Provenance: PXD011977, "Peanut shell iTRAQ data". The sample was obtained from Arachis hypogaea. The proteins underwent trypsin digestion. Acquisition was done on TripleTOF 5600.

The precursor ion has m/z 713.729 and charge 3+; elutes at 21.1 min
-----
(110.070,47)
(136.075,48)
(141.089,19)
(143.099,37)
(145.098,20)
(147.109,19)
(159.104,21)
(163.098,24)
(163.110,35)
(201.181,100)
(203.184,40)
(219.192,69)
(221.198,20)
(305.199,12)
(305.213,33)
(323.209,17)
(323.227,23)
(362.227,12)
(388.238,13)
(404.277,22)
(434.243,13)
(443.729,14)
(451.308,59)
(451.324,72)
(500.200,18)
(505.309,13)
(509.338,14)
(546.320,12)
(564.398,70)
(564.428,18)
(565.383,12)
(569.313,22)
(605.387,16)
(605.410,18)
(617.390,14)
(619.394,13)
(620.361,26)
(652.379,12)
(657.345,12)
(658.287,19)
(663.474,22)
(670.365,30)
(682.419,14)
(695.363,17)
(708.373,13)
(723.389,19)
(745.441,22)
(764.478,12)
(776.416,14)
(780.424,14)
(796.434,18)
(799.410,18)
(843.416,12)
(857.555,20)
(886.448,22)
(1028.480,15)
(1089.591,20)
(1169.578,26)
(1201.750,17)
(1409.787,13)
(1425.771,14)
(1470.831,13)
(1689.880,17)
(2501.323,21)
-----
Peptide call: [iTRAQ8plex]-TYTPTADDIGHVLK[iTRAQ8plex] (confidence 0.99)
PTMs: an iTRAQ 8-plex tag on the N-terminus and an iTRAQ 8-plex tag on K14 | Molecular formula: C82[13C]14H155N23[15N]2O29 | Matched intensity: 27% | Cleavages seen: 7 of 13 | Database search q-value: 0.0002 | Observed mass: 2138.165 Da | Residues whose order the peaks leave open: T1-Y2, P4-D8, G10-H11
Annotation:
-----
(110.070,47) imm(H)
(136.075,48) imm(Y)
(141.089,19) unassigned
(143.099,37) unassigned
(145.098,20) unassigned
(147.109,19) unassigned
(159.104,21) unassigned
(163.098,24) unassigned
(163.110,35) unassigned
(201.181,100) unassigned
(203.184,40) unassigned
(219.192,69) unassigned
(221.198,20) unassigned
(305.199,12) unassigned
(305.213,33) cleaved tag
(323.209,17) unassigned
(323.227,23) unassigned
(362.227,12) unassigned
(388.238,13) unassigned
(404.277,22) unassigned
(434.243,13) unassigned
(443.729,14) unassigned
(451.308,59) unassigned
(451.324,72) y1
(500.200,18) int. PTADD
(505.309,13) unassigned
(509.338,14) unassigned
(546.320,12) unassigned
(564.398,70) y2
(564.428,18) unassigned
(565.383,12) unassigned
(569.313,22) b2
(605.387,16) unassigned
(605.410,18) unassigned
(617.390,14) unassigned
(619.394,13) unassigned
(620.361,26) unassigned
(652.379,12) unassigned
(657.345,12) unassigned
(658.287,19) unassigned
(663.474,22) y3
(670.365,30) b3
(682.419,14) unassigned
(695.363,17) unassigned
(708.373,13) unassigned
(723.389,19) unassigned
(745.441,22) unassigned
(764.478,12) unassigned
(776.416,14) unassigned
(780.424,14) unassigned
(796.434,18) unassigned
(799.410,18) unassigned
(843.416,12) unassigned
(857.555,20) y5
(886.448,22) unassigned
(1028.480,15) unassigned
(1089.591,20) unassigned
(1169.578,26) b8
(1201.750,17) unassigned
(1409.787,13) unassigned
(1425.771,14) unassigned
(1470.831,13) unassigned
(1689.880,17) unassigned
(2501.323,21) unassigned
-----